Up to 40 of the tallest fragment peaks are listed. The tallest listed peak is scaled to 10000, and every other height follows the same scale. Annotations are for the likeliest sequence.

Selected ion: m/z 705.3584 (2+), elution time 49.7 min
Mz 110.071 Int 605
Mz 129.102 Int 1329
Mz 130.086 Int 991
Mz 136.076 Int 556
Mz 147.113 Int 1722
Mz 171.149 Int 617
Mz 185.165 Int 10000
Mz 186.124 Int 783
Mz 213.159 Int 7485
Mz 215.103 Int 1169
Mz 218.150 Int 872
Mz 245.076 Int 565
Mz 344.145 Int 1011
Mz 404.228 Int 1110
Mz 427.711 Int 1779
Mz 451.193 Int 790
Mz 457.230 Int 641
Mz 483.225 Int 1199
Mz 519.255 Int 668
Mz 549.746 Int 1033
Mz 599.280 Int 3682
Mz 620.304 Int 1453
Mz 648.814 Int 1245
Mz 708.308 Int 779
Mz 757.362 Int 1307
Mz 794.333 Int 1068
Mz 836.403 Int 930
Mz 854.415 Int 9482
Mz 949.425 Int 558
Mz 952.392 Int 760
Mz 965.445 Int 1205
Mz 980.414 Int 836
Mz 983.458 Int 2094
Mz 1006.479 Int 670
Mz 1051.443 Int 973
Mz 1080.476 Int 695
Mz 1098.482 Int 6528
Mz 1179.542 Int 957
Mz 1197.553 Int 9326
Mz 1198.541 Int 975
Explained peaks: 147.11 is y1 +K, 218.15 is y2 +A, 404.23 is y3 +W, 519.26 is y4 +D, 620.30 is y5 +T, 757.36 is y6 +H, 854.42 is y7 +P, 427.71 is y7++, 983.46 is y8 +E, 1098.48 is y9 +D, 549.75 is y9++, 1197.55 is y10 +V, 599.28 is y10++, 648.81 is y11++ +V, 213.16 is b2 +LV, 1006.48 is b9, 129.10 is y1-H2O, 130.09 is y1-NH3, 836.40 is y7-H2O, 965.45 is y8-H2O, 483.23 is y8-H2O++, 1080.48 is y9-H2O, 1179.54 is y10-H2O, 185.17 is a2, 215.10 is internal-VD, 245.08 is internal-DE, 344.15 is internal-VDE, 451.19 is internal-PHTD, 708.31 is internal-PHTDWA, 110.07 is imm H
Call: LVVDEPHTDWAK, probability 0.99
Elemental formula: C64H96N16O20; Precursor error: +2.5 ppm; Protein match: Synapsin-2 (Syn2, Q64332); Location: 118-129; Peptide ends: one end was not made by the enzyme

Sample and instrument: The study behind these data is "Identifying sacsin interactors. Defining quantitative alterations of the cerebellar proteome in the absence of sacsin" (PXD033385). Species listed for the study: Homo sapiens and Mus musculus. Experimental condition: strain: C57BL/6; material: cerebellum; genotype: Sacs knockout; extract: whole tissue lysate (8 M urea); method: Orbitrap Exploris 480. For digestion, trypsin was used. Fragmentation used: HCD.